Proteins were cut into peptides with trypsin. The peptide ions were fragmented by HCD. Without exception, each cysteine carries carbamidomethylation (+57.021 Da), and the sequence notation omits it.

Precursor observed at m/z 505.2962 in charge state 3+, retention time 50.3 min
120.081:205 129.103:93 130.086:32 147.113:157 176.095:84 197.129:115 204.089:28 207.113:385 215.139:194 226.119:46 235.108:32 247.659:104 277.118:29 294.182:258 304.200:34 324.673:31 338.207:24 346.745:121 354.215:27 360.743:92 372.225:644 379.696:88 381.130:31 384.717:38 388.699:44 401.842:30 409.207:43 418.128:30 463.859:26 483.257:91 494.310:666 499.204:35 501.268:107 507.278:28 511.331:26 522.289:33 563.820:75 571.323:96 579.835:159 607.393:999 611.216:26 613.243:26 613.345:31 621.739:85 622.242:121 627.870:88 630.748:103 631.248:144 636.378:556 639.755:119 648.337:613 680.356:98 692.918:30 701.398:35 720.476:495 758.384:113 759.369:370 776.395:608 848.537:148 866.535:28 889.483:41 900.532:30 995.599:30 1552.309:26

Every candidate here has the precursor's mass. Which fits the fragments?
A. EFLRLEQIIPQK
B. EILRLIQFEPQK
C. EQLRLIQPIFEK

Option B. The number of matched b and y ions is 4 for A, 12 for B and 2 for C.

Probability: 99%
Ions assigned:
147.113  y1
372.225  y3
501.268  y4
648.337  y5
324.673  y5²⁺
776.395  y6
388.699  y6²⁺
889.483  y7
579.835  y9²⁺
636.378  y10²⁺
692.918  y11²⁺
866.535  b7
129.103  y1-H2O
130.086  y1-NH3
354.215  y3-H2O
483.257  y4-H2O
758.384  y6-H2O
759.369  y6-NH3
379.696  y6-H2O²⁺
571.323  y9-NH3²⁺
627.870  y10-NH3²⁺
338.207  b3-H2O
494.310  b4-H2O
247.659  b4-H2O²⁺
607.393  b5-H2O
304.200  b5-H2O²⁺
720.476  b6-H2O
360.743  b6-H2O²⁺
848.537  b7-H2O
995.599  b8-H2O
215.139  a2
226.119  PQ internal
277.118  FE internal
120.081  imm(F)